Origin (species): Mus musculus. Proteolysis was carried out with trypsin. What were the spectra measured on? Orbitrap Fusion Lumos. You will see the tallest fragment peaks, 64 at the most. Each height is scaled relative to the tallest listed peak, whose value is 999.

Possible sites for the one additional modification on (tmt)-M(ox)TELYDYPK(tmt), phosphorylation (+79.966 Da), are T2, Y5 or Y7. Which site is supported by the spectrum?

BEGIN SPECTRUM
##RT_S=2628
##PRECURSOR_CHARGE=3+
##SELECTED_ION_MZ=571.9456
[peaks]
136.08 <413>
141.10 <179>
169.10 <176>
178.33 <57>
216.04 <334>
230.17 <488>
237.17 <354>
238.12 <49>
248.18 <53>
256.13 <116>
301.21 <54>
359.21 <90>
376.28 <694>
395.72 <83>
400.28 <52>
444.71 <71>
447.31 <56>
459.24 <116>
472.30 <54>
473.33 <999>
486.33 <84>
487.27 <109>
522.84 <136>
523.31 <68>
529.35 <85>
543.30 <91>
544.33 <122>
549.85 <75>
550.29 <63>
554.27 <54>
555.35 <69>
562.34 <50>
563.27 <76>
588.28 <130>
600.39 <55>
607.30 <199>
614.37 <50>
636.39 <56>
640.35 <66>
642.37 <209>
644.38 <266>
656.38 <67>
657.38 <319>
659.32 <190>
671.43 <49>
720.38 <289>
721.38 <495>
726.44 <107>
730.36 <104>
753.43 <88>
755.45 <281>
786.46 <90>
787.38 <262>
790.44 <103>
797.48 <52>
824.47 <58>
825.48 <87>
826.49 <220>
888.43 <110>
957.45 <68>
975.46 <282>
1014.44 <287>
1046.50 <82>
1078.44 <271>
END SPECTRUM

Fits Y5, not Y7: y3 at 636.39 and b6 at 1078.44. Evidence: y6++ at 554.27, b3 at 607.30 and b4 at 720.38. Fits Y5. Does not fit T2. Site = Y5; peptide = (tmt)-M(ox)TELY(ph)DYPK(tmt).

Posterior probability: 99%
Ion assignments: 376.28 [y1], 473.33 [y2], 237.17 [y2++], 636.39 [y3], 554.27 [y6++], 607.30 [b3], 720.38 [b4], 1078.44 [b6], 543.30 [b3-CH4SO], 656.38 [b4-CH4SO], 1014.44 [b6-CH4SO], 136.08 [immonium Y], 216.04 [immonium Y(ph)], 230.17 [whole tag]